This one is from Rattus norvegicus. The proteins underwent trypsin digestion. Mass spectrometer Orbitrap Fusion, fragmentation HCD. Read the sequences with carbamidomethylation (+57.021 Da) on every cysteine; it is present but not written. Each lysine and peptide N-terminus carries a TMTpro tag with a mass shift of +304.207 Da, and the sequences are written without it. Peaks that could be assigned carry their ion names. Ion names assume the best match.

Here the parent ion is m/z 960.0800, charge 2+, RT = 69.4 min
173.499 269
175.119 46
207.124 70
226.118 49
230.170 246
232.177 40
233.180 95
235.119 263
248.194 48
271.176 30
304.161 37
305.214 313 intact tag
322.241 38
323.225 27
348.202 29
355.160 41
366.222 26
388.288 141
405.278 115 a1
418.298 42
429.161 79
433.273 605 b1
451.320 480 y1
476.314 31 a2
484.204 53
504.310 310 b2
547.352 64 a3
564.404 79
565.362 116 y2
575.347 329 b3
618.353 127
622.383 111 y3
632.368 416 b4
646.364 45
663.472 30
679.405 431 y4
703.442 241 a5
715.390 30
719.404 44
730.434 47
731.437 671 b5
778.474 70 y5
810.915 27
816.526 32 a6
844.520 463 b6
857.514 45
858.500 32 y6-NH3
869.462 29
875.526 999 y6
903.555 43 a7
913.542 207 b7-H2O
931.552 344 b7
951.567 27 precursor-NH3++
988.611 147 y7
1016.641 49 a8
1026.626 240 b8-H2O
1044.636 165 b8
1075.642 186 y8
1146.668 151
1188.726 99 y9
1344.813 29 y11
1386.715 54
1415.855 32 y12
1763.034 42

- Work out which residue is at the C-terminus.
  Lysine, i.e. K.

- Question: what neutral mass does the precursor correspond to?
  Result 1918.145 Da; calc: (m/z − 1.00728) × 2.

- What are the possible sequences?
  QAAGVISLPVGGNK (99%)
Probable second peptide in the scan: QGQIINPSEDPHLPQEEVLK (3+, m/z 960.53): y2 564.404, b3 618.353, y3 663.472, y7 1146.668, b10 1386.715